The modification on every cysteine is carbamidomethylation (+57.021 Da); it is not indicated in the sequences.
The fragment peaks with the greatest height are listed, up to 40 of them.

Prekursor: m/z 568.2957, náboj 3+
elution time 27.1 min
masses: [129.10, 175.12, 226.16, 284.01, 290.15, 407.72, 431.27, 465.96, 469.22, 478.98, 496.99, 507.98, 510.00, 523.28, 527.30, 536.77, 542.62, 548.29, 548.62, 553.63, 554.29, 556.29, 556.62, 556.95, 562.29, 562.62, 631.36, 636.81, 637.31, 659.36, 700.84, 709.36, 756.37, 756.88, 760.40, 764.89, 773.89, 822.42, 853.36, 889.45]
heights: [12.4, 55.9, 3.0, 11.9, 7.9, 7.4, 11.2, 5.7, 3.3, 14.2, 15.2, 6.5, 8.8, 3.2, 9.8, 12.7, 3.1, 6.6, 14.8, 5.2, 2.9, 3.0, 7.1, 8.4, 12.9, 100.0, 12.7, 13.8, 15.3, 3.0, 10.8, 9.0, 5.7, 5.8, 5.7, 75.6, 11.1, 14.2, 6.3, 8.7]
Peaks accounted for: 175.12 [y1] | 407.72 [b6^2] | 431.27 [y3] | 523.28 [y8^2] | 527.30 [b4] | 536.77 [b8^2] | 562.29 [precursor-18^3] | 562.62 [precursor-17^3] | 631.36 [y5] | 636.81 [b10^2] | 637.31 [b10^2 iso1] | 700.84 [b11^2] | 709.36 [y11^2] | 756.37 [b12-17^2] | 756.88 [b12-17^2 iso1] | 760.40 [y6] | 764.89 [b12^2] | 773.89 [y12^2] | 889.45 [y7]
Rank 1: REQLMREEAEQKR (very high)
Modifications: none; Molecular formula: C68H119N25O24S; Calculated mass: 1701.8581 Da; Protein's organism: Homo sapiens; Measured neutral mass: 1701.865 Da; Residues the ladder does not order: Q3-L4, A9-E10

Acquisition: The sample under study is from Homo sapiens. Protein digestion was performed with trypsin. Method used for fragmentation: HCD.